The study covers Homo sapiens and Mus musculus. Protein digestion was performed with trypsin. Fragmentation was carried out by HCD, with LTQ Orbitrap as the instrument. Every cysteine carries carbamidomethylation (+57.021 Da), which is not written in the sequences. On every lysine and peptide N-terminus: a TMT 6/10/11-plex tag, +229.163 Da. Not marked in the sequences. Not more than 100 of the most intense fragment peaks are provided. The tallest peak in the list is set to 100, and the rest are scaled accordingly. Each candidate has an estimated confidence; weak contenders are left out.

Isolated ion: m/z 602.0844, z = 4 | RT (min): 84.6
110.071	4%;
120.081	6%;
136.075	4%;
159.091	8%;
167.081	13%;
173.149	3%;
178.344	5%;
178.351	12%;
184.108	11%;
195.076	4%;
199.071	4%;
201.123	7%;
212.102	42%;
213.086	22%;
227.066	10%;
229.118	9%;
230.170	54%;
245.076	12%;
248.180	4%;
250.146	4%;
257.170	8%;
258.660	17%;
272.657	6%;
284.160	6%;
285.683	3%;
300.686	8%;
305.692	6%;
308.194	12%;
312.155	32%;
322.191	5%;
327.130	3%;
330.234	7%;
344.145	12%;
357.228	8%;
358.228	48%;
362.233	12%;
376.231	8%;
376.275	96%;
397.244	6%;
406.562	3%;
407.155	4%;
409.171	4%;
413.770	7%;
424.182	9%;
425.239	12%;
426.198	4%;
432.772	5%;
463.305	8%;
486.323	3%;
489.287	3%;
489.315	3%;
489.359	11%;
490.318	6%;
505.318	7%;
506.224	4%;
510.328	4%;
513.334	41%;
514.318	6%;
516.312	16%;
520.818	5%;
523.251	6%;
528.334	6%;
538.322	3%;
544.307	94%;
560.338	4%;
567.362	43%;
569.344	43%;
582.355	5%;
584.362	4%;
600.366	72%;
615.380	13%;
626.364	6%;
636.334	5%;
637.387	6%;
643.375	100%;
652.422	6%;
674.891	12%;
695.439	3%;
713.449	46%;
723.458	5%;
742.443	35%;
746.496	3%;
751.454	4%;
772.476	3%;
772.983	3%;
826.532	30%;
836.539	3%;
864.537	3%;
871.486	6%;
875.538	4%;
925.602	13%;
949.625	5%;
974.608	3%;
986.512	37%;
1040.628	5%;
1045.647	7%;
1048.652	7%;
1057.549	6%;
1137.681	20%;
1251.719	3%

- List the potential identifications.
  QWVVEDAPNPDVLLSHK
P(correct): 0.99
Other candidates: none

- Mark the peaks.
  - 110.071: immonium H
- 159.091: immonium W
- 184.108: int PN-28
- 201.123: int LS
- 212.102: int PN
- 213.086: int PD
- 227.066: int ED-18
- 229.118: int VE
- 230.170: cleaved tag
- 245.076: int ED
- 257.170: y2^2
- 300.686: y3^2
- 312.155: int PDV
- 327.130: int NPD
- 330.234: a1
- 344.145: int VED
- 357.228: y4^2
- 358.228: b1
- 376.275: y1
- 413.770: y5^2
- 424.182: int PNPD
- 425.239: int PDVL
- 426.198: int NPDV
- 463.305: y6^2
- 513.334: y2
- 516.312: a2
- 520.818: y7^2
- 523.251: int PNPDV
- 538.322: int PDVLL
- 544.307: b2
- 560.338: y8-18^2
- 569.344: y8^2
- 582.355: y3-18
- 600.366: y3
- 615.380: a3
- 626.364: y9^2
- 636.334: int PNPDVL
- 643.375: b3
- 674.891: y10^2
- 695.439: y4-18
- 713.449: y4
- 742.443: b4
- 826.532: y5
- 871.486: b5
- 925.602: y6
- 986.512: b6
- 1040.628: y7
- 1057.549: b7
- 1137.681: y8
- 1251.719: y9

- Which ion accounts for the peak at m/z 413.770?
  The ion observed at m/z 413.770 is y5^2. It represents the last 5 residues (LLSHK), charge 2+.

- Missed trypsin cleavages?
  No missed sites.

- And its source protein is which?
  Protein Niban 1 (NIBAN1, Q9BZQ8, Homo sapiens), residues 892 to 908.